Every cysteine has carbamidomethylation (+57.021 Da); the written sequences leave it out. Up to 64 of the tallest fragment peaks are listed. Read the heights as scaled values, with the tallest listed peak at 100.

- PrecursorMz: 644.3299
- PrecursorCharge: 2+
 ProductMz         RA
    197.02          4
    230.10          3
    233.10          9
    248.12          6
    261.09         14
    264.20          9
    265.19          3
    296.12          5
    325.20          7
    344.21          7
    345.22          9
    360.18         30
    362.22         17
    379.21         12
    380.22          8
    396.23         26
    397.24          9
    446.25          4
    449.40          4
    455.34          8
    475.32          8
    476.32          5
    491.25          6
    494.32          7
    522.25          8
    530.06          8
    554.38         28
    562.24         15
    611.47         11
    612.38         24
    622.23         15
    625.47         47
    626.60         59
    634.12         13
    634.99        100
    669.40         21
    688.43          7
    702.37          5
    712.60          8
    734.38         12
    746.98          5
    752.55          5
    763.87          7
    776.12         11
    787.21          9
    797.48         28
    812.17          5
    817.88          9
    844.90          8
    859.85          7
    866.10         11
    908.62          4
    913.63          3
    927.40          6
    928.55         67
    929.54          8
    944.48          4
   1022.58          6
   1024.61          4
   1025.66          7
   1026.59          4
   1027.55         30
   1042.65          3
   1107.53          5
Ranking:
* M(ox)LVMQDPIYR(+6) 99%
Mods: oxidation on M1 and a heavy SILAC label on R10
Chemical formula: C50[13C]6H92N14O16S2
Matched intensity: 44%
Bond coverage: 7 of 9
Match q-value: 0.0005
From protein: Carboxyl-terminal PDZ ligand of neuronal nitric oxide synthase protein (NOS1AP, O75052)
Position in protein: 106-115
Precursor neutral mass: 1286.645 Da
Peak labels: 344.21 is y2 +YR(+6) | 554.38 is y4 +PI | 669.40 is y5 +D | 797.48 is y6 +Q | 928.55 is y7 +M | 1027.55 is y8 +V | 261.09 is b2 +M(ox)L | 360.18 is b3 +V | 491.25 is b4 +M | 734.38 is b6 +QD | 944.48 is b8 +PI | 1107.53 is b9 +Y | 927.40 is b8-NH3 | 233.10 is a2 | 634.99 is parent-H2O 2+ | 929.54 is y7 M+1

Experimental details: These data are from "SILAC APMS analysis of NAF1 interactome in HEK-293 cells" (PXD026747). The specimen is from Homo sapiens. The digesting enzyme was trypsin. The experiment used LTQ Orbitrap Elite as its mass spectrometer. MS2 resolution: low (0.5 m/z tolerance).